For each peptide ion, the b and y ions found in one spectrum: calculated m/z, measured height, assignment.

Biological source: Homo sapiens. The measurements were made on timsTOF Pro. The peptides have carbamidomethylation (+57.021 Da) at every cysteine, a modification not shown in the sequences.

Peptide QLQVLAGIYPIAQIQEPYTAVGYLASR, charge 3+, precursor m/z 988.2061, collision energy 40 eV
469.2769	39	b4
582.3610	100	b5
666.3569	79	y6
727.8674	94	y13 2+
765.4254	89	y7
883.9572	85	y16 2+
986.5670	56	b9
1070.5573	82	y19 2+
1197.6262	49	y11
1454.7274	91	y13

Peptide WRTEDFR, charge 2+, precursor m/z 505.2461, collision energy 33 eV
322.1874	51	y2
343.1877	25	b2
566.2569	33	y4
573.2780	21	b4
667.3046	22	y5
688.3049	100	b5
835.3734	15	b6

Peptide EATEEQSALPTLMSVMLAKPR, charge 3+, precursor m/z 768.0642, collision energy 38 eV
302.1347	26	b3
407.7520	65	y7 2+
431.1772	83	b4
451.2680	77	y8 2+
471.3038	87	y4
516.7883	66	y9 2+
560.2198	61	b5
584.3879	14	y5
672.3806	100	y12 2+
715.4283	51	y6
728.9225	59	y13 2+
807.9572	60	y15 2+
814.4968	54	y7
871.9864	47	y16 2+
901.5288	42	y8
959.4316	14	b9
1001.0290	80	y18 2+
1032.5692	46	y9
1051.5529	81	y19 2+
1157.5321	51	b11
1246.7010	51	y11
1343.7538	38	y12

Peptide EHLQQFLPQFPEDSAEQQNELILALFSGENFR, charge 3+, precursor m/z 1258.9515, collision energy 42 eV
622.2944	55	y5
636.3100	40	b5
709.3264	72	y6
856.3948	45	y7
896.4625	54	b7
939.9891	77	y16 2+
948.9418	62	b16 2+
969.4789	21	y8
1040.5160	33	y9
1121.5739	31	b9
1198.5431	50	b20 2+
1254.1061	63	y22 2+
1255.0851	56	b21 2+
1266.6841	8	y11
1268.6422	70	b10
1311.6272	100	b22 2+

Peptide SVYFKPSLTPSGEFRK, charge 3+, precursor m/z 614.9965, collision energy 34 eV
350.1711	13	b3
410.7192	56	y7 2+
450.2823	31	y3
461.2431	86	y8 2+
512.2791	54	b9 2+
609.8275	68	y11 2+
625.3344	35	b5
636.3464	39	y5
723.3784	59	y6
747.4092	55	y13 2+
809.4192	26	b7
820.4312	100	y7
878.4750	25	y15 2+
921.4789	37	y8
922.5033	17	b8
1121.5950	36	y10
1218.6477	30	y11

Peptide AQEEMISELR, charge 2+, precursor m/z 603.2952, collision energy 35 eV
329.1456	100	b3
417.2456	93	y3
504.2776	84	y4
617.3617	70	y5
748.4022	89	y6
877.4448	75	y7
1006.4874	77	y8